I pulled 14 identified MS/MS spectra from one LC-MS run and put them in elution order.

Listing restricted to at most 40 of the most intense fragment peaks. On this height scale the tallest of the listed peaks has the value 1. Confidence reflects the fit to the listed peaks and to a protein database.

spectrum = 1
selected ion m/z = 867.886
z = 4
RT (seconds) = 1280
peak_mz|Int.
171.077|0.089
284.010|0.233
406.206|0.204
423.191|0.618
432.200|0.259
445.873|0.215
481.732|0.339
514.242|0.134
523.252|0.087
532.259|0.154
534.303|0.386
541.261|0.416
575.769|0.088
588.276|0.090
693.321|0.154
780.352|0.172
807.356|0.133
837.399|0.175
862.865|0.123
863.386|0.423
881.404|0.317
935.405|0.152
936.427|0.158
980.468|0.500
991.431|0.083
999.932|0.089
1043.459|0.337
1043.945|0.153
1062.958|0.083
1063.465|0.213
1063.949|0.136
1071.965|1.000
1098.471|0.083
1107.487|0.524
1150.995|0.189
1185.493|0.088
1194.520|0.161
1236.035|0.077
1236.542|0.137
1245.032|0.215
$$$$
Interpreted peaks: [(406.206, "y4"), (534.303, "y5"), (837.399, "y8"), (807.356, "y16++"), (935.405, "y18++"), (999.932, "y19++"), (1043.459, "y20++"), (1071.965, "y21++"), (1107.487, "y22++"), (1150.995, "y23++"), (1194.520, "y24++"), (1245.032, "y25++"), (863.386, "y26+++"), (693.321, "b7"), (780.352, "b8"), (881.404, "b9"), (980.468, "b10"), (541.261, "b11++"), (862.865, "y17-NH3++"), (991.431, "y19-NH3++"), (1062.958, "y21-H2O++"), (1063.465, "y21-NH3++"), (1098.471, "y22-H2O++"), (1185.493, "y24-H2O++"), (1236.035, "y25-H2O++"), (1236.542, "y25-NH3++"), (588.276, "b6-H2O"), (432.200, "b9-H2O++"), (481.732, "b10-H2O++"), (532.259, "b11-H2O++"), (575.769, "b12-H2O++")]
Putative peptide: RSSSTSSSTVTSSAGSEQQNQSSSGSESTDKGSSR
How sure: fairly high, 90%
Protein: RING1 and YY1-binding protein (RYBP, Q8N488)
Species: Homo sapiens
Neutral mass: 3467.515 Da

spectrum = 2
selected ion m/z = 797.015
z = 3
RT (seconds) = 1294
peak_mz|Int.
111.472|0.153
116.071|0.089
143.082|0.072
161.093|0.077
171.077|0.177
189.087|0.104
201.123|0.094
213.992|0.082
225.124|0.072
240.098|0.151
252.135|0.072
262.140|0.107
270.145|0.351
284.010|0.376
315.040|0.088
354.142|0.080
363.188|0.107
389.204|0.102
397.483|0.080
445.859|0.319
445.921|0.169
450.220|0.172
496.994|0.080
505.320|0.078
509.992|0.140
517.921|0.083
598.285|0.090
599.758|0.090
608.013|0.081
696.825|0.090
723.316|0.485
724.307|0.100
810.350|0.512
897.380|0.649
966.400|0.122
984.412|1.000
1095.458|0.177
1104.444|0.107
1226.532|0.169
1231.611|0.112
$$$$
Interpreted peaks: [(262.140, "y2"), (363.188, "y3"), (450.220, "y4"), (723.316, "y7"), (810.350, "y8"), (897.380, "y9"), (984.412, "y10"), (189.087, "b2"), (389.204, "b4"), (966.400, "y10-H2O"), (171.077, "b2-H2O"), (270.145, "b3-H2O"), (161.093, "a2"), (201.123, "internal TV")]
Putative peptide: STVTSSAGSEQQNQSSSGSESTDK
How sure: fairly high, 90%
Protein: RING1 and YY1-binding protein (RYBP, Q8N488)
Species: Homo sapiens
Neutral mass: 2388.023 Da

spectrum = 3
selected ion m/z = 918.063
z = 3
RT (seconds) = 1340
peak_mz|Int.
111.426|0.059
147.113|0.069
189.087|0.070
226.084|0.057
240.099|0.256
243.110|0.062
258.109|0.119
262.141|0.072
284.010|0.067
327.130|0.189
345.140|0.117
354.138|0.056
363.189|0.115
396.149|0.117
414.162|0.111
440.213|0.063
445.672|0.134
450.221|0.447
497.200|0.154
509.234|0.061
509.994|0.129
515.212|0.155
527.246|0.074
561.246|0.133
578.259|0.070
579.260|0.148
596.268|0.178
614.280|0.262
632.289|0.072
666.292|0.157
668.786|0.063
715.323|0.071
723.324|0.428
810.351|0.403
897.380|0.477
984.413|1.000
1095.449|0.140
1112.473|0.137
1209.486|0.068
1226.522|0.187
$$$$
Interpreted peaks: [(147.113, "y1"), (262.141, "y2"), (363.189, "y3"), (450.221, "y4"), (579.260, "y5"), (666.292, "y6"), (723.324, "y7"), (810.351, "y8"), (897.380, "y9"), (984.413, "y10"), (1112.473, "y11"), (1226.522, "y12"), (189.087, "b2"), (1095.449, "y11-NH3"), (1209.486, "y12-NH3"), (668.786, "y13-H2O++"), (258.109, "b3-H2O"), (345.140, "b4-H2O"), (632.289, "b7-H2O"), (243.110, "internal QN")]
Putative peptide: STSSSTVTSSAGSEQQNQSSSGSESTDK via the M+1 peak
How sure: fairly high, 90%
Protein: RING1 and YY1-binding protein (RYBP, Q8N488)
Species: Homo sapiens
Neutral mass: 2751.167 Da (M+1 peak)

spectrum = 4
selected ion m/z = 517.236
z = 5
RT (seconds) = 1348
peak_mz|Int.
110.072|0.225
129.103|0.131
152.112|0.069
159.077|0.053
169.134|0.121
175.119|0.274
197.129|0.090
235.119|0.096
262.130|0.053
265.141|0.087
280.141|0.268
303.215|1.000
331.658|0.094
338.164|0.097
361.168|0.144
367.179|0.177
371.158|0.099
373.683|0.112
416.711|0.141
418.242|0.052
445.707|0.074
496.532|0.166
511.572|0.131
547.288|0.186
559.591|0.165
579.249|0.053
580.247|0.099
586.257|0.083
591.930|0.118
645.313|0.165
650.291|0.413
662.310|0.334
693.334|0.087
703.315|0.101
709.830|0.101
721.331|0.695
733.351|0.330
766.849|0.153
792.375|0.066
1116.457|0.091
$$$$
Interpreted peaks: [(175.119, "y1"), (303.215, "y2"), (152.112, "y2++"), (418.242, "y3"), (547.288, "y4"), (662.310, "y5"), (331.658, "y5++"), (733.351, "y6"), (367.179, "y6++"), (416.711, "y7++"), (645.313, "y11++"), (709.830, "y12++"), (766.849, "y13++"), (511.572, "y13+++"), (559.591, "y15+++"), (280.141, "b3"), (650.291, "b7"), (721.331, "b8"), (361.168, "b8++"), (792.375, "b9"), (265.141, "y4-H2O++"), (262.130, "b3-H2O"), (703.315, "b8-H2O"), (693.334, "a8"), (159.077, "internal SA"), (235.119, "internal HP"), (371.158, "internal PSAD"), (110.072, "immonium H")]
Putative peptide: AAHPSADAANGSNEDRGEVADEDKR
How sure: high, 99%
Protein: Polycomb complex protein BMI-1 (BMI1, P35226)
Species: Homo sapiens
Neutral mass: 2581.144 Da

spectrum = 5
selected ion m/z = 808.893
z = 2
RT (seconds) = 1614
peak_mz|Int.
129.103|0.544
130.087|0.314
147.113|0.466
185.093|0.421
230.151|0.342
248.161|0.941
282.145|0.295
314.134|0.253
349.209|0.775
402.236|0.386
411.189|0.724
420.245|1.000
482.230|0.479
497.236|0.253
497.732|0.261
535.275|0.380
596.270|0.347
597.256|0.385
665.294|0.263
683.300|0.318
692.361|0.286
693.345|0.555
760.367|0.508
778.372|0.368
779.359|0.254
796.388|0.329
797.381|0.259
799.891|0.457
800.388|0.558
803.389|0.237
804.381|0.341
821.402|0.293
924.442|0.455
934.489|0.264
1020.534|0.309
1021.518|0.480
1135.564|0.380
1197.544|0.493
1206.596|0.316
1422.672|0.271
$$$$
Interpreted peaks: [(147.113, "y1"), (248.161, "y2"), (349.209, "y3"), (420.245, "y4"), (535.275, "y5"), (693.345, "y7"), (821.402, "y8"), (934.489, "y9"), (1021.518, "y10"), (1135.564, "y11"), (1206.596, "y12"), (1422.672, "y14"), (760.367, "y15++"), (282.145, "b3"), (411.189, "b4"), (482.230, "b5"), (596.270, "b6"), (683.300, "b7"), (796.388, "b8"), (924.442, "b9"), (1197.544, "b12"), (129.103, "y1-H2O"), (130.087, "y1-NH3"), (230.151, "y2-H2O"), (402.236, "y4-H2O"), (803.389, "y8-H2O"), (804.381, "y8-NH3"), (665.294, "b7-H2O"), (778.372, "b8-H2O"), (779.359, "b8-NH3"), (799.891, "prec-H2O++"), (800.388, "prec-NH3++"), (185.093, "internal PS"), (314.134, "internal PSE")]
Putative peptide: PPSEANSIQSAN(+0.98)ATTK
How sure: high, 99%
Protein: RING1 and YY1-binding protein (RYBP, Q8N488)
Species: Homo sapiens
Neutral mass: 1615.771 Da

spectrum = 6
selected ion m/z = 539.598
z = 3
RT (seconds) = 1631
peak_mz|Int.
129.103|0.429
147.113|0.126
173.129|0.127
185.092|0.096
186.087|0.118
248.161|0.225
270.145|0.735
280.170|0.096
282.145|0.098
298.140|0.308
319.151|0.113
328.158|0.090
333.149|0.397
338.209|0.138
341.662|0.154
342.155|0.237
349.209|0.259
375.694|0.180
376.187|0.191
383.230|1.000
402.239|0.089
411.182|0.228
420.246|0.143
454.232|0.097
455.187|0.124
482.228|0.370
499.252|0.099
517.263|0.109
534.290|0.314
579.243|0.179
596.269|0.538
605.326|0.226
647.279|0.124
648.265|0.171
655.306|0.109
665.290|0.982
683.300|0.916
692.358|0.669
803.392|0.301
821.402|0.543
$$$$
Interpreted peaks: [(147.113, "y1"), (248.161, "y2"), (349.209, "y3"), (420.246, "y4"), (534.290, "y5"), (605.326, "y6"), (692.358, "y7"), (821.402, "y8"), (282.145, "b3"), (482.228, "b5"), (596.269, "b6"), (683.300, "b7"), (129.103, "y1-H2O"), (402.239, "y4-H2O"), (517.263, "y5-NH3"), (803.392, "y8-H2O"), (579.243, "b6-NH3"), (665.290, "b7-H2O"), (454.232, "a5"), (655.306, "a7"), (185.092, "internal PS"), (186.087, "internal AN")]
Putative peptide: PPSEANSIQ(+0.98)SANATTK
How sure: high, 99%
Protein: RING1 and YY1-binding protein (RYBP, Q8N488)
Species: Homo sapiens
Neutral mass: 1615.772 Da

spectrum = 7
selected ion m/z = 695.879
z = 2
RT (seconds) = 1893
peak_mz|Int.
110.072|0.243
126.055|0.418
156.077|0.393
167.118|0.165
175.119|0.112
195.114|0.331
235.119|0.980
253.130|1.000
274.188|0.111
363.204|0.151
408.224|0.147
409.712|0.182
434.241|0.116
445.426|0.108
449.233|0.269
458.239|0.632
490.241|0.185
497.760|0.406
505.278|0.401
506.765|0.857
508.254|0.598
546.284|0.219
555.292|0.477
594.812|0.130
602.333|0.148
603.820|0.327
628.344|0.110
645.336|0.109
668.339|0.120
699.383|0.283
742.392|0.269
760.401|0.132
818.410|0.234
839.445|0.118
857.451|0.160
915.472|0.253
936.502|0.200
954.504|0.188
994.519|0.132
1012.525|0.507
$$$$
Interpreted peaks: [(156.077, "y1"), (253.130, "y2"), (508.254, "y5"), (409.712, "y9++"), (915.472, "y10"), (458.239, "y10++"), (1012.525, "y11"), (506.765, "y11++"), (555.292, "y12++"), (603.820, "y13++"), (235.119, "y2-H2O"), (490.241, "y5-H2O"), (449.233, "y10-H2O++"), (994.519, "y11-H2O"), (497.760, "y11-H2O++"), (546.284, "y12-H2O++"), (594.812, "y13-H2O++"), (167.118, "b2-H2O"), (195.114, "internal PP"), (363.204, "internal APPP"), (408.224, "internal PPAAA"), (434.241, "internal PPPAA"), (505.278, "internal PPPAAA"), (110.072, "immonium H")]
Putative peptide: LAPPPPPAAAPGTPH
How sure: high, 99%
Protein: Probable fibrosin-1 (FBRS, Q9HAH7)
Species: Homo sapiens
Neutral mass: 1389.743 Da

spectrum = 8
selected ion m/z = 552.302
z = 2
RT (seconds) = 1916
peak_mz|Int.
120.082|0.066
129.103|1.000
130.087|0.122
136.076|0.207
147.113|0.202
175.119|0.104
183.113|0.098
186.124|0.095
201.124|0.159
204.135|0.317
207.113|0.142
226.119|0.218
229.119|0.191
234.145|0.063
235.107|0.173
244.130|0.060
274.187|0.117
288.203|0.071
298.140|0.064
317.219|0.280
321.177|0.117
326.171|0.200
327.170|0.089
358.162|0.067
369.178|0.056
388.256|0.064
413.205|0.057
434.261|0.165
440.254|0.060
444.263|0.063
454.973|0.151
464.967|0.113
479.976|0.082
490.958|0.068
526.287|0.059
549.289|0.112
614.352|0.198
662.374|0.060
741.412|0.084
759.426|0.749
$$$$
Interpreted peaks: [(147.113, "y1"), (234.145, "y2"), (321.177, "y3"), (434.261, "y4"), (549.289, "y5"), (662.374, "y6"), (759.426, "y7"), (444.263, "y8++"), (129.103, "y1-H2O"), (130.087, "y1-NH3"), (741.412, "y7-H2O"), (327.170, "b3-H2O"), (326.171, "internal PLD"), (526.287, "internal PLDLS")]
Putative peptide: TDKPLDLSSK
How sure: high, 99%
Protein: BCL-6 corepressor (BCOR, Q6W2J9)
Species: Homo sapiens
Neutral mass: 1102.589 Da

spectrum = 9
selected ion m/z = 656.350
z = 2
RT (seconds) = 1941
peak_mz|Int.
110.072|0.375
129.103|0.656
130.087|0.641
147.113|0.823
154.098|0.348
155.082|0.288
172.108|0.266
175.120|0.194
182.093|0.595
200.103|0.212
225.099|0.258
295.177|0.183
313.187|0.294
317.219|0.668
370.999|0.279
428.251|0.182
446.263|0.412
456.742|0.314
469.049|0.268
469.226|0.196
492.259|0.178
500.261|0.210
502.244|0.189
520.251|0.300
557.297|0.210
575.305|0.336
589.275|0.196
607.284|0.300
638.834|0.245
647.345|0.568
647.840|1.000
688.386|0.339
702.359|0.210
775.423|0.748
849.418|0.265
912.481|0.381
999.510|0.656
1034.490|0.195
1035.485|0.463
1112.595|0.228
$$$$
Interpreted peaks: [(147.113, "y1"), (317.219, "y3"), (446.263, "y4"), (575.305, "y5"), (688.386, "y6"), (775.423, "y7"), (912.481, "y8"), (456.742, "y8++"), (999.510, "y9"), (500.261, "y9++"), (1112.595, "y10"), (200.103, "b2"), (313.187, "b3"), (129.103, "y1-H2O"), (130.087, "y1-NH3"), (428.251, "y4-H2O"), (557.297, "y5-H2O"), (182.093, "b2-H2O"), (295.177, "b3-H2O"), (520.251, "b5-NH3"), (607.284, "b6-NH3"), (849.418, "b8-NH3"), (1034.490, "b10-H2O"), (1035.485, "b10-NH3"), (172.108, "a2"), (647.345, "prec-H2O++"), (647.840, "prec-NH3++"), (225.099, "internal SH"), (110.072, "immonium H")]
Putative peptide: QALSHSIEEGLK
How sure: high, 99%
Protein: E3 ubiquitin-protein ligase RING2 (RNF2, Q99496)
Species: Homo sapiens
Neutral mass: 1310.685 Da

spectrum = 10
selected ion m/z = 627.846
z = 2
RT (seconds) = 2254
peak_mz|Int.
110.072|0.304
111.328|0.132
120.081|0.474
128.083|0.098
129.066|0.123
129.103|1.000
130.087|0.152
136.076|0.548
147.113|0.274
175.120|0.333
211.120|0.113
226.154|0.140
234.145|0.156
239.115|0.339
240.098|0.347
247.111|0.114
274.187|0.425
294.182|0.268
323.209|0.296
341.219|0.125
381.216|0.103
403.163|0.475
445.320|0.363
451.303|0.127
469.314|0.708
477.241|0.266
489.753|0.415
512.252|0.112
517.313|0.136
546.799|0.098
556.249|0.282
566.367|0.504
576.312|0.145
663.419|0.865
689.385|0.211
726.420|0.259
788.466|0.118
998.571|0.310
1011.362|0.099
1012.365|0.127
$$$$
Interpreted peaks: [(147.113, "y1"), (469.314, "y4"), (566.367, "y5"), (663.419, "y6"), (998.571, "y9"), (129.103, "y1-H2O"), (130.087, "y1-NH3"), (451.303, "y4-H2O"), (239.115, "b2-H2O"), (240.098, "b2-NH3"), (403.163, "b3-NH3"), (323.209, "internal PPK"), (517.313, "internal PPPPK"), (136.076, "immonium Y")]
Putative peptide: QQYATPPPPKK
How sure: high, 99%
Protein: RING1 and YY1-binding protein (RYBP, Q8N488)
Species: Homo sapiens
Neutral mass: 1253.677 Da

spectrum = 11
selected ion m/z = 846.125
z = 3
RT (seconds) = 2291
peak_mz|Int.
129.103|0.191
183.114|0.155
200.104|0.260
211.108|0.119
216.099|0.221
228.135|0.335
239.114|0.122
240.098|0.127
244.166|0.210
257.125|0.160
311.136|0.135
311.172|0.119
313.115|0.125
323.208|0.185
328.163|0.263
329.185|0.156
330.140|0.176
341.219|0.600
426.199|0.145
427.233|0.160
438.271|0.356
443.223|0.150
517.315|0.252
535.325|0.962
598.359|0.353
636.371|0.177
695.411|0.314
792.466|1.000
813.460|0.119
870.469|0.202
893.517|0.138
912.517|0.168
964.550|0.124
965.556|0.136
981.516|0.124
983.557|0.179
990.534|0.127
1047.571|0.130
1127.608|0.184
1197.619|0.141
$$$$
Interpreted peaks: [(598.359, "y5"), (695.411, "y6"), (792.466, "y7"), (893.517, "y8"), (964.550, "y9"), (1127.608, "y10"), (990.534, "y18++"), (228.135, "b2"), (443.223, "b4"), (211.108, "b2-NH3"), (426.199, "b4-NH3"), (311.172, "internal SQL-H2O"), (323.208, "internal PPK"), (328.163, "internal AQQ"), (329.185, "internal SQL"), (330.140, "internal NSQ"), (341.219, "internal QLV"), (427.233, "internal VAQQ"), (517.315, "internal PPPPK"), (965.556, "y9 M+1")]
Putative peptide: INSQLVAQQVAQQYATPPPPKKE via the M+1 peak
How sure: fairly high, 90%
Protein: RING1 and YY1-binding protein (RYBP, Q8N488)
Species: Homo sapiens
Neutral mass: 2535.353 Da (M+1 peak)

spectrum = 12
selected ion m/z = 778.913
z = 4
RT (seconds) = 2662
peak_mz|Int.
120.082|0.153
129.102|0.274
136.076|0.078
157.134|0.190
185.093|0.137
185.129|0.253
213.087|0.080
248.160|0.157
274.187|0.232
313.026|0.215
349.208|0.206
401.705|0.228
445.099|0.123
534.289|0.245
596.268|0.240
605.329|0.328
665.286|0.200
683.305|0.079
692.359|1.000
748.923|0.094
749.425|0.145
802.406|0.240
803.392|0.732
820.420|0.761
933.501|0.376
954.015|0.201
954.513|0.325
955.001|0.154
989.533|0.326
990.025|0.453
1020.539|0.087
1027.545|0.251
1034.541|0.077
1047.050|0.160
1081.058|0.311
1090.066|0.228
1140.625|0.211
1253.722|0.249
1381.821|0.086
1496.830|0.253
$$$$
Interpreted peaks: [(248.160, "y2"), (349.208, "y3"), (534.289, "y5"), (605.329, "y6"), (692.359, "y7"), (820.420, "y8"), (933.501, "y9"), (1020.539, "y10"), (749.425, "b13++"), (954.513, "b17++"), (990.025, "b18++"), (1047.050, "b19++"), (989.533, "b28+++"), (129.102, "y1-H2O"), (802.406, "y8-H2O"), (803.392, "y8-NH3"), (401.705, "y8-H2O++"), (1034.541, "y20-NH3++"), (185.093, "internal PS"), (213.087, "internal DP"), (596.268, "internal PPSEAN")]
Putative peptide: N(+0.98)KKTKPKSDILKDPPSEANSIQSANATTK
How sure: fairly high, 85%
Protein: RING1 and YY1-binding protein (RYBP, Q8N488)
Species: Homo sapiens
Neutral mass: 3111.623 Da

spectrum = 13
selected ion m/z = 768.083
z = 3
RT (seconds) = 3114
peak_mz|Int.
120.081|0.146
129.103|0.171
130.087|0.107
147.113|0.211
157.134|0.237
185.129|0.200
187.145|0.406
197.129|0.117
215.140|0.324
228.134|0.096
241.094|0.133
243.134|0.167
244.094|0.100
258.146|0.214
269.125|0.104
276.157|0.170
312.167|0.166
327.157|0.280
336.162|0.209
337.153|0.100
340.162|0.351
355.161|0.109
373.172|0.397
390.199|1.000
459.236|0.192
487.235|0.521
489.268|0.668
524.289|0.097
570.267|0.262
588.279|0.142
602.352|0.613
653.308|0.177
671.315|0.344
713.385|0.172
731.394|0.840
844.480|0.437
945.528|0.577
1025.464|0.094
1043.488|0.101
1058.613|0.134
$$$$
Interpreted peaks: [(147.113, "y1"), (276.157, "y2"), (390.199, "y3"), (489.268, "y4"), (602.352, "y5"), (731.394, "y6"), (844.480, "y7"), (945.528, "y8"), (1058.613, "y9"), (185.129, "b2"), (524.289, "b7"), (129.103, "y1-H2O"), (130.087, "y1-NH3"), (258.146, "y2-H2O"), (373.172, "y3-NH3"), (713.385, "y6-H2O"), (157.134, "a2"), (187.145, "internal TL-CO"), (197.129, "internal TL-H2O"), (215.140, "internal TL"), (228.134, "internal LN"), (243.134, "internal LE"), (244.094, "internal NE"), (269.125, "internal PGGG"), (340.162, "internal PGGGA"), (487.235, "internal PGGGAF"), (120.081, "immonium F")]
Putative peptide: IAPGGGAFTTLNGSLTLELVNEK
How sure: high, 99%
Protein: E3 ubiquitin-protein ligase RING1 (RING1, Q06587)
Species: Homo sapiens
Neutral mass: 2301.227 Da

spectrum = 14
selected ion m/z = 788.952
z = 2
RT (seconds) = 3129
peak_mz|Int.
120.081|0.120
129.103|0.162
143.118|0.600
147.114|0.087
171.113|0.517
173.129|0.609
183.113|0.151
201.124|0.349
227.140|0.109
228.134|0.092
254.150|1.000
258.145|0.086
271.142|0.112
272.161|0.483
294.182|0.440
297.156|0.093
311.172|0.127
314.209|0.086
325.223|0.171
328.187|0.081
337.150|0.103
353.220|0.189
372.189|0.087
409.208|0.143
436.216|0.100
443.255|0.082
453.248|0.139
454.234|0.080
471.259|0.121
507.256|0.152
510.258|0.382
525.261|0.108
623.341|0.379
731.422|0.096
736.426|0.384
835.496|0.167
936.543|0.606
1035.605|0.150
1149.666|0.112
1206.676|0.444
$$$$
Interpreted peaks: [(147.114, "y1"), (294.182, "y2"), (409.208, "y3"), (510.258, "y4"), (623.341, "y5"), (736.426, "y6"), (835.496, "y7"), (936.543, "y8"), (1035.605, "y9"), (1206.676, "y11"), (171.113, "b2"), (272.161, "b3"), (129.103, "y1-H2O"), (254.150, "b3-H2O"), (353.220, "b4-H2O"), (143.118, "a2"), (173.129, "internal VT-CO"), (183.113, "internal VT-H2O"), (201.124, "internal VT"), (258.145, "internal TVG"), (271.142, "internal VGN"), (314.209, "internal TVI"), (372.189, "internal TVGN"), (443.255, "internal IITD"), (120.081, "immonium F")]
Putative peptide: AVTVGNVTVIITDFK
How sure: high, 99%
Protein: RING1 and YY1-binding protein (RYBP, Q8N488)
Species: Homo sapiens
Neutral mass: 1575.889 Da

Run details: The sample derives from Homo sapiens. The technique used to fragment the peptides was HCD.